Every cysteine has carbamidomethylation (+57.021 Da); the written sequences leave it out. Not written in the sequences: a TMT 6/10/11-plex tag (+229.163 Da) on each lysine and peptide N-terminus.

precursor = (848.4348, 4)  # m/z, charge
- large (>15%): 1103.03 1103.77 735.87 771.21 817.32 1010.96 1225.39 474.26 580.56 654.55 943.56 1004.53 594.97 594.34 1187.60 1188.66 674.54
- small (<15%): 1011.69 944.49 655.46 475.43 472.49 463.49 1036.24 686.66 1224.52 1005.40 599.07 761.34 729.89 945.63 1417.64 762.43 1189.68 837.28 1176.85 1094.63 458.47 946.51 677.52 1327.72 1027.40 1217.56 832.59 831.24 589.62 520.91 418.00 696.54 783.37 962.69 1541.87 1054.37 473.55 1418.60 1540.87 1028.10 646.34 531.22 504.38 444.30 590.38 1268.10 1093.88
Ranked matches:
1. HISESCPFPSPGGQLAEVHSVSPEQGAK 90%
Error: +0.6 ppm; Explained intensity: 38%; Bond coverage: 9 of 27; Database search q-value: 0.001; Organism: Homo sapiens; Observed mass: 3389.710 Da; Order not fixed by the main ion series: H1-E4, P11-P23, E24-Q25, G26-K28
What each peak is:
y3 +GAK: 504.38
y5 +EQ: 761.34
y18 2+: 1010.96
y19 2+ +S: 1054.37
y20 2+ +P: 1103.03
y20 3+: 735.87
y22 2+ +PF: 1224.52
b4: 696.54
b5 +S: 783.37
b6 +C: 943.56
b6 2+: 472.49
b7 2+ +P: 520.91
b8 +F: 1187.60
b8 2+: 594.34
b10 2+ +PS: 686.66
b6 isotope: 944.49
b8 isotope: 1188.66

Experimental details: The sample originates from Homo sapiens. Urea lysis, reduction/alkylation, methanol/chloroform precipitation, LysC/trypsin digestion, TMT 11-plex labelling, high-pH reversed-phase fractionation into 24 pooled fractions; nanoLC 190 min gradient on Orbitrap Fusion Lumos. Experimental condition: run type: fraction series; strain: Jurkat; material: cells; health: T-cell acute lymphoblastic leukemia cell line; time: 4 hours; tmt channels: vehicle (DMSO) x3, ALV1 1 µM, ALV2 1 µM; fraction: 16. The digest was prepared with trypsin. Data were collected with CID fragmentation on Orbitrap Fusion Lumos. MS2 resolution: low (0.5 m/z tolerance).